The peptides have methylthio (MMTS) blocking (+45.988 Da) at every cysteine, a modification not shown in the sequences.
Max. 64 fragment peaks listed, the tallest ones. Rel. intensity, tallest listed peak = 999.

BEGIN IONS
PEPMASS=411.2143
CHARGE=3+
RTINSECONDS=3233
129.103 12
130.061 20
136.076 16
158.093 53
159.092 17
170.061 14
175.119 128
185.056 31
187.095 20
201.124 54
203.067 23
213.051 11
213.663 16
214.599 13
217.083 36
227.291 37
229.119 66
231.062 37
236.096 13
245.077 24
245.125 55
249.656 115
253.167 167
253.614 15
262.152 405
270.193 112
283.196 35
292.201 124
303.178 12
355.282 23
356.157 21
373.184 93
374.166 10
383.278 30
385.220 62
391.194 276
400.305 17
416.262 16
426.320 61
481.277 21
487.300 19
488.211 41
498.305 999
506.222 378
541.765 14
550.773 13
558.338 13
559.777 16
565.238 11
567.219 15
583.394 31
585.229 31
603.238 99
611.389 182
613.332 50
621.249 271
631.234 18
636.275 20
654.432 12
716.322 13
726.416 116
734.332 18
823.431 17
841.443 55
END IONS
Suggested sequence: LRIDLDDESR, 99%
Modified residues: none | Theoretical neutral mass: 1230.6204 Da | Precursor mass error: +0.5 ppm | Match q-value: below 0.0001 | Precursor neutral mass: 1230.621 Da | Residues whose order the peaks leave open: none
Peaks accounted for:
175.12: y1+
262.15: y2+
391.19: y3+
506.22: y4+
253.61: y4++
621.25: y5+
734.33: y6+
559.78: y9++
270.19: b2+
383.28: b3+
498.31: b4+
249.66: b4++
611.39: b5+
726.42: b6+
841.44: b7+
158.09: y1-NH3+
245.13: y2-NH3+
373.18: y3-H2O+
374.17: y3-NH3+
187.10: y3-H2O++
488.21: y4-H2O+
603.24: y5-H2O+
716.32: y6-H2O+
550.77: y9-H2O++
253.17: b2-NH3+
481.28: b4-NH3+
823.43: b7-H2O+
355.28: a3+
583.39: a5+
201.12: internal-ID-CO
203.07: internal-DD-CO
217.08: internal-ES
229.12: internal-ID
231.06: internal-DD
245.08: internal-DE
385.22: internal-RID

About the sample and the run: The sample under study is from Arabidopsis thaliana. The peptides come from proteins digested with trypsin. The fragmentation method was HCD, and the measurements were made on Orbitrap Exploris 480.